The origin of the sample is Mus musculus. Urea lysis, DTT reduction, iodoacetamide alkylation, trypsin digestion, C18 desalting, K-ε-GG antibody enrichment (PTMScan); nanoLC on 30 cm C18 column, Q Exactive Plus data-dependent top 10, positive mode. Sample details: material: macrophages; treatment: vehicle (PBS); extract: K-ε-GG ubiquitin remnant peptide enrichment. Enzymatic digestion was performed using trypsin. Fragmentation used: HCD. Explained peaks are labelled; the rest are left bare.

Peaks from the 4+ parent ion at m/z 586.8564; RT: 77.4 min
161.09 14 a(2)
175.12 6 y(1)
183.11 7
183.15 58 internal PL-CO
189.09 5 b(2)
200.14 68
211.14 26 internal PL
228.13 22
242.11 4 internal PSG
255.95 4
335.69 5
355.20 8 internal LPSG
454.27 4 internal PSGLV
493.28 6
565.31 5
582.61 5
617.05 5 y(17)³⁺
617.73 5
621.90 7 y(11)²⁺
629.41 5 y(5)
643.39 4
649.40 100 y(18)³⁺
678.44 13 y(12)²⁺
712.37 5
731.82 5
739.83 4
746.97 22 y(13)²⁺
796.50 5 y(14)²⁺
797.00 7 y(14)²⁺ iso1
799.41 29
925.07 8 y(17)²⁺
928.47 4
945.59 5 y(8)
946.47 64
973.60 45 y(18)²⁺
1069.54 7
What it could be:
* STPLPSGLVHLVVVTSKKLVNR (confidence 0.90)
PTMs: none; Precursor error: -1.6 ppm; Bond coverage: 10 of 21; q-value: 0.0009; Source protein: Uncharacterized protein KIAA2013 (Kiaa2013, Q91X21); Residues: 251-272; Neutral mass: 2343.396 Da; Order not fixed by the main ion series: S1-T2, P3-L4, S6-L8, T15-K17, K18-N21